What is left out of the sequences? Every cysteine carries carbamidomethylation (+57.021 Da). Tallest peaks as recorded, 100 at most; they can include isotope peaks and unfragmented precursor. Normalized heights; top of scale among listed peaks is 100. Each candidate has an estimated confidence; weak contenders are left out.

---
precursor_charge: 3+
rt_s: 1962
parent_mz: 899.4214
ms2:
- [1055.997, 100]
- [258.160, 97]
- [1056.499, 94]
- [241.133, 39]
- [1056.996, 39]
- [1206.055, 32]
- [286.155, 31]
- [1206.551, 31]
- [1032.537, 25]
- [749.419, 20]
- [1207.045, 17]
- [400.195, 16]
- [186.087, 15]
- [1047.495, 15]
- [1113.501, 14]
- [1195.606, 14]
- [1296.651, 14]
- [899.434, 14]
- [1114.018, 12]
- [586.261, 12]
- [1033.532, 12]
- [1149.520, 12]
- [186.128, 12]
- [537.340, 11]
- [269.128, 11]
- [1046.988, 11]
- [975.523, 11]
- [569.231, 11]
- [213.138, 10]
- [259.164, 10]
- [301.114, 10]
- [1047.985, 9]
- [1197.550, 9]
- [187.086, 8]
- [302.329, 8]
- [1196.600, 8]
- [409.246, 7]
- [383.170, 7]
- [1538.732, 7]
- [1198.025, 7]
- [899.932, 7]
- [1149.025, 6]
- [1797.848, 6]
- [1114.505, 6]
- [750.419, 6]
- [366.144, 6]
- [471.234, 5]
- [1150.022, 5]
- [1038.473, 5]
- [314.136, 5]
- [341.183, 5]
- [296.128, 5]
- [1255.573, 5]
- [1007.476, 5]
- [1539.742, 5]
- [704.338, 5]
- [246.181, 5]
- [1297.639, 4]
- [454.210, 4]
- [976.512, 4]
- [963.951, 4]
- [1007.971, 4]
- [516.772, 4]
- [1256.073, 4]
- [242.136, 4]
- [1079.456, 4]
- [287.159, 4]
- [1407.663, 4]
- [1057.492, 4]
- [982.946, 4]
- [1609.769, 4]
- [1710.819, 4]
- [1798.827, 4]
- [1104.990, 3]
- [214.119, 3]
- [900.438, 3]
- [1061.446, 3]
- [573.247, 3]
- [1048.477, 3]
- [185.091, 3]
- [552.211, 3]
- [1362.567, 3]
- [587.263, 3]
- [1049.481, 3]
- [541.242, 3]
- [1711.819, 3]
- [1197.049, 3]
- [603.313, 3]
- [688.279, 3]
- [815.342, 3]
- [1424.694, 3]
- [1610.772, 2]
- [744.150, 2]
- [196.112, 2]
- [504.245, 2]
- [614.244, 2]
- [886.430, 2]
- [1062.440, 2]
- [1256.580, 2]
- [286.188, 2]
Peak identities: 1055.997 -> y_19++, 258.160 -> a_2, 1056.499 -> y_19++ isotope, 1056.996 -> y_19++ 2nd isotope, 1206.055 -> y_22++, 286.155 -> b_2, 1206.551 -> y_22++ isotope, 1032.537 -> y_9, 749.419 -> y_6, 1207.045 -> y_22++ 2nd isotope, 400.195 -> b_3, 186.087 -> int(NA), 1047.495 -> y_19-H2O++ isotope, 1113.501 -> y_20++, 1195.606 -> y_10, 1296.651 -> y_11, 586.261 -> b_5, 1033.532 -> y_9 isotope, 1149.520 -> y_21++ isotope, 537.340 -> y_4, 1046.988 -> y_19-H2O++, 975.523 -> y_8, 569.231 -> b_5-NH3, 259.164 -> a_2 isotope, 301.114 -> int(NAD), 1197.550 -> y_22-NH3++, 1196.600 -> y_10 isotope, 409.246 -> y_3, 383.170 -> b_3-NH3, 1538.732 -> y_13, 1149.025 -> y_21++, 1797.848 -> y_16, 750.419 -> y_6 isotope, 471.234 -> b_4, 1150.022 -> y_21++ 2nd isotope, 314.136 -> int(PSE), 341.183 -> int(PDK), 1255.573 -> y_23++, 1007.476 -> y_18++, 1539.742 -> y_13 isotope, 704.338 -> y_12-NH3++, 246.181 -> y_2, 454.210 -> b_4-NH3, 963.951 -> y_17++, 1007.971 -> y_18++ isotope, 516.772 -> y_9++, 1256.073 -> y_23++ isotope, 287.159 -> b_2 isotope, 1407.663 -> y_12-NH3, 1057.492 -> y_19++ 3rd isotope, 1609.769 -> y_14, 1710.819 -> y_15, 1104.990 -> y_20-NH3++, 214.119 -> int(VN), 573.247 -> int(PSESTA), 185.091 -> int(PS), 587.263 -> b_5 isotope, 1711.819 -> y_15 isotope, 1197.049 -> y_22-H2O++, 603.313 -> int(PDKYV), 1424.694 -> y_12, 1610.772 -> y_14 isotope, 504.245 -> int(PDKY), 1256.580 -> y_23++ 2nd isotope
Top candidate: WVNADPSESTANQTYGPEPDKYVK (almost certain, 99%)
Calculated monoisotopic mass: 2695.2402 Da
Explained intensity: 79%
Cleavages seen: 20 of 23
Order taken from the database: P17-E18, P19-D20, V23-K24

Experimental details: Sampled organism(s): Giardia duodenalis assemblage B. Conditions of this sample: strain: WBC6; material: trophozoites; genotype: wild type (untransfected); medium: modified TYI-S-33. The sample was digested using trypsin. The instrument in this experiment was Q Exactive HF; ions were fragmented by HCD.